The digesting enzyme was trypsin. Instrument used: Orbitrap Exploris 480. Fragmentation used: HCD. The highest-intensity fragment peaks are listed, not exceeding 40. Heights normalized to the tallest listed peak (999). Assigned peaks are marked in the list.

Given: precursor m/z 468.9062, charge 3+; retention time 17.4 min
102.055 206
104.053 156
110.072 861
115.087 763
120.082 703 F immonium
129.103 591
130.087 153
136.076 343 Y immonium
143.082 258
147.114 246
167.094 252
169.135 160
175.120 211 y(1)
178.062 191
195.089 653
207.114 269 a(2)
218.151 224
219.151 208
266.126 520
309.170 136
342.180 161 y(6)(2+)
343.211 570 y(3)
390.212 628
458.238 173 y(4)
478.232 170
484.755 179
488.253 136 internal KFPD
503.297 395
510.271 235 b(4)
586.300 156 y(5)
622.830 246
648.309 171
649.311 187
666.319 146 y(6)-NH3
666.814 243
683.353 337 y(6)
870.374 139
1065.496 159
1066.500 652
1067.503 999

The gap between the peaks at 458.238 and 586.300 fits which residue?
A difference of 128.062 is observed; it matches glutamine (Q), residue mass 128.059.

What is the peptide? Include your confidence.
  AYKFPDPQDPAR - 99%

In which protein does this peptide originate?
Uroporphyrinogen decarboxylase (DEACI_1350, A0A8S0WFG3), residues 125 to 136.

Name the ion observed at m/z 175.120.
The ion y(1) gives the peak at m/z 175.120; it corresponds to the last residue (R), charge 1+.

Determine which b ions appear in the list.
b4.

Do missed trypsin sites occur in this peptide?
n = 1; after K3.